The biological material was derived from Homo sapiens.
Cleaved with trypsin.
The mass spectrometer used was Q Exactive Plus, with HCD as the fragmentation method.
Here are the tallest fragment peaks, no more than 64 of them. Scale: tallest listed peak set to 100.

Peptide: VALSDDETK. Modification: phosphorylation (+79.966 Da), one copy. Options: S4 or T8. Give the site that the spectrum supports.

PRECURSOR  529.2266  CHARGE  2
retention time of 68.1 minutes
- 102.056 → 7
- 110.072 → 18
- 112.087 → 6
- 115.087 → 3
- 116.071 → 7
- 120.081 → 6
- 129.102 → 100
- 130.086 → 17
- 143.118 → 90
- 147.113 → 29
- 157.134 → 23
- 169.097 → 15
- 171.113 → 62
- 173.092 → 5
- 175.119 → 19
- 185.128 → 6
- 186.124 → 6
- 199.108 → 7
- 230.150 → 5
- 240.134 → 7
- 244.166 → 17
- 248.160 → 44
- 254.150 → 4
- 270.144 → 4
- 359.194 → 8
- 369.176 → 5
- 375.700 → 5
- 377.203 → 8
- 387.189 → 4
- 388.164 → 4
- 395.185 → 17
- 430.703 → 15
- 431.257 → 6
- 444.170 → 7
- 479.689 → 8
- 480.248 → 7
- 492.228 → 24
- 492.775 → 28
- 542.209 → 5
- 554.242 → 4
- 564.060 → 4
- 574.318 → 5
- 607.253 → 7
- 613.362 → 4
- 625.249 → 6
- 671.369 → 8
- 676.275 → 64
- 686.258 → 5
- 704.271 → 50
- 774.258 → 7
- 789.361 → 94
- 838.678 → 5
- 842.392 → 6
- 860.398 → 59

The fragment evidence, y2 at 248.160, y3 at 377.203 and y4 at 492.228, agrees with S4 but not with T8. Position of the modification: S4. Written out: VALS(ph)DDETK.

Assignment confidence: 99%
Identified fragments: 129.102 = y1-H2O, 789.361 = y7-H3PO4, 143.118 = a2, 676.275 = y6-H3PO4, 171.113 = b2, 860.398 = y8-H3PO4, 248.160 = y2, 147.113 = y1, 492.228 = y4, 157.134 = int. AL-CO, 130.086 = y1-NH3, 395.185 = y7-H3PO4++, 430.703 = y8-H3PO4++, 377.203 = y3, 479.689 = y8++, 359.194 = y3-H2O, 607.253 = y5, 102.056 = E immonium, 774.258 = y6, 444.170 = y7++, 185.128 = int. AL, 230.150 = y2-H2O